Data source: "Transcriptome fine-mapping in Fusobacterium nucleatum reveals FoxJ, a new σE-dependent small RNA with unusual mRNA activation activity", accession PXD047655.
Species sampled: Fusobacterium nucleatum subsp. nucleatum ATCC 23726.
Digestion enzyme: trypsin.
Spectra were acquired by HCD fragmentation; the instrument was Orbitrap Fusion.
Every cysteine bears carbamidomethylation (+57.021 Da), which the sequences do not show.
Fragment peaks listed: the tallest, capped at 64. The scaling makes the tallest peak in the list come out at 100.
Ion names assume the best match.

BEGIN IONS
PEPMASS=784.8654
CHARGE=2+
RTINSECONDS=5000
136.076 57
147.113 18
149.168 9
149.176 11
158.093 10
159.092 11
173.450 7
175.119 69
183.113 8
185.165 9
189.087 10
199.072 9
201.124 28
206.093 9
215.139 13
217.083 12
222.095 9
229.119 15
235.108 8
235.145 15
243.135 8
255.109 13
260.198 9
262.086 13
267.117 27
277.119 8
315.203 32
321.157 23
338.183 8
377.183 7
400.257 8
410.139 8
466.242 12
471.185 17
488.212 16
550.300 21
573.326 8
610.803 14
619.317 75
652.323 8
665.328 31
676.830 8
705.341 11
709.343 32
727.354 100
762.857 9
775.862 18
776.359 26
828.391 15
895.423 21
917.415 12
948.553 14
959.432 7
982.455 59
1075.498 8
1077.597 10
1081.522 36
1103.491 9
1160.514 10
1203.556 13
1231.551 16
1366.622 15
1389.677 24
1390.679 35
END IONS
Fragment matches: imm. Y = 136.076, y1-NH3+ = 158.093, imm. W = 159.092, y1+ = 175.119, a2+ = 189.087, b2-H2O+ = 199.072, b2+ = 217.083, internal AY = 235.108, y2-NH3+ = 321.157, y2+ = 338.183, y4+ = 466.242, b4-NH3+ = 471.185, b4+ = 488.212, y10-NH3++ = 610.803, y10++ = 619.317, y5+ = 652.323, y11++ = 676.830, y6+ = 709.343, y12++ = 727.354, p-H2O++ = 775.862, p-NH3++ = 776.359, y7+ = 895.423, b8+ = 917.415, y8+ = 982.455, a9+ = 1075.498, y9+ = 1081.522, b9+ = 1103.491, b10+ = 1160.514, a11+ = 1203.556, b11+ = 1231.551
ID: DTDRVSWGWGAYR
Chance of being right: 0.99
Runners-up: none
Elemental formula: C70H97N21O21
Theoretical neutral mass: 1567.7168 Da
Intensity explained: 60%
Cleavages seen: 12 of 12
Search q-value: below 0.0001
Measured neutral mass: 1567.716 Da